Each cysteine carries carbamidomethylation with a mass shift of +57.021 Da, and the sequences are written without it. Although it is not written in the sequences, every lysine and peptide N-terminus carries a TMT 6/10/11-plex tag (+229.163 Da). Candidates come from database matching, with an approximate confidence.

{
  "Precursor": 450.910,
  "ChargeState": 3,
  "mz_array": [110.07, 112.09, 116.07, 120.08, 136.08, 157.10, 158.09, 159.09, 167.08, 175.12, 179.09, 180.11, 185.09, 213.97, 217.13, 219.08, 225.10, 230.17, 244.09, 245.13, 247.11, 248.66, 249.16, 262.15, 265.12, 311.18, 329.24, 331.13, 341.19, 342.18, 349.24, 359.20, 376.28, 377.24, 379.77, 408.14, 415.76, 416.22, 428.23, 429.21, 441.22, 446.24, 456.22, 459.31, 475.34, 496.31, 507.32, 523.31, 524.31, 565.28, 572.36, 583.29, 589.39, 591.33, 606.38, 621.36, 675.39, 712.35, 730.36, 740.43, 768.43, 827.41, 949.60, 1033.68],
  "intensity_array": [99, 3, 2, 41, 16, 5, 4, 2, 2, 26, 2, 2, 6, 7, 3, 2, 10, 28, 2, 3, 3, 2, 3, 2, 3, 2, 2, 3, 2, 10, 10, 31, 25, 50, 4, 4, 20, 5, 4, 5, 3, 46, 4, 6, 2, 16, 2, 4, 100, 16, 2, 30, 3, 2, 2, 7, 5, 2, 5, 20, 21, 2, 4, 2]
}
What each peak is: 175.12: y1; 262.15: y2; 359.20: y3; 180.11: y3^2+; 446.24: y4; 583.29: y5; 730.36: y6; 827.41: y7; 377.24: b1; 524.31: b2; 621.36: b3; 768.43: b4; 158.09: y1-NH3; 245.13: y2-NH3; 341.19: y3-H2O; 342.18: y3-NH3; 428.23: y4-H2O; 429.21: y4-NH3; 565.28: y5-H2O; 712.35: y6-H2O; 349.24: a1; 496.31: a2; 740.43: a4; 157.10: SP-CO internal; 167.08: SP-H2O internal; 185.09: SP internal; 225.10: HS internal; 110.07: immonium H; 112.09: immonium R-NH3; 120.08: immonium F; 230.17: tag ion
Proposed peptide: FFPFHSPSR
Confidence: almost certain, 99%
Alternative assignments: none close
Mods: only the fixed ones; Formula: C63[13C]4H92N15[15N]O14; Theoretical neutral mass: 1349.7083 Da; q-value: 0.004; Protein: Alpha-crystallin B chain (CRYAB, P02511); Species: Homo sapiens; Observed mass: 1349.708 Da; Cleavage: one end was not made by the enzyme; Order not shown by the fragments: none

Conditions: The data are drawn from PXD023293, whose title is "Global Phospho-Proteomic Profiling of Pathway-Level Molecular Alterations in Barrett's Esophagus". This sample is of Homo sapiens origin. Sample conditions: material: esophageal biopsy; multiplexed: Barrett's esophagus, paired adjacent normal and non-Barrett's control biopsies. Cleaved with trypsin. MS instrument: Q Exactive HF-X. Charge deconvolution was applied to those fragments whose charge was readable.